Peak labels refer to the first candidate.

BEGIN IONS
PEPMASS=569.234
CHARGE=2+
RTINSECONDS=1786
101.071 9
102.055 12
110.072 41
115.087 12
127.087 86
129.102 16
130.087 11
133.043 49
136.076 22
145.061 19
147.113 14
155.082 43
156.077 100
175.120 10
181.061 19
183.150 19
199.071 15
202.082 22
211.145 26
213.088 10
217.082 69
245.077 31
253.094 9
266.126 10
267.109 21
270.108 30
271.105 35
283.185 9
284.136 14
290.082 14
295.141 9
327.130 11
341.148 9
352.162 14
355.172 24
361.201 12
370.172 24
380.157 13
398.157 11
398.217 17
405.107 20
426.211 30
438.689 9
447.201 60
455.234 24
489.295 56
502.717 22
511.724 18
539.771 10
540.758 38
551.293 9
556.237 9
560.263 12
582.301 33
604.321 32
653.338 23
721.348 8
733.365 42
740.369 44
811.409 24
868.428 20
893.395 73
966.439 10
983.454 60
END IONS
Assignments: [(147.113, "y1 +K"), (489.295, "y3 +WR"), (604.321, "y4 +D"), (733.365, "y5 +E"), (893.395, "y6 +C[Carbamidomethyl]"), (447.201, "y6(2+)"), (511.724, "y7(2+) +E"), (245.077, "b2 +DE"), (405.107, "b3 +C[Carbamidomethyl]"), (129.102, "y1-H2O"), (130.087, "y1-NH3"), (438.689, "y6-NH3(2+)"), (502.717, "y7-H2O(2+)"), (217.082, "a2"), (102.055, "imm(E)"), (133.043, "imm(C(cam))")]
Assignment: DEC[Carbamidomethyl]EDWRK (99%)
Modified residues: carbamidomethylation on C3 | Elemental formula: C46H68N14O18S | Explained intensity: 33% | Bond coverage: 6 of 7 | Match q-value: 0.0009

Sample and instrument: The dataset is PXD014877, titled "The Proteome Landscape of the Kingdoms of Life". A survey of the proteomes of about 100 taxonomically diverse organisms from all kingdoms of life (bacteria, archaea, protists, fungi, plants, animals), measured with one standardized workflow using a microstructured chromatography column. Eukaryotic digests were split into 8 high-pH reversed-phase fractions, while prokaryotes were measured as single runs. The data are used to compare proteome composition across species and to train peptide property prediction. Recorded for this sample: organism: Gallus gallus; fraction: high-pH fraction 7. Protein digestion was performed with trypsin. Note that the data were acquired on Q Exactive with HCD fragmentation.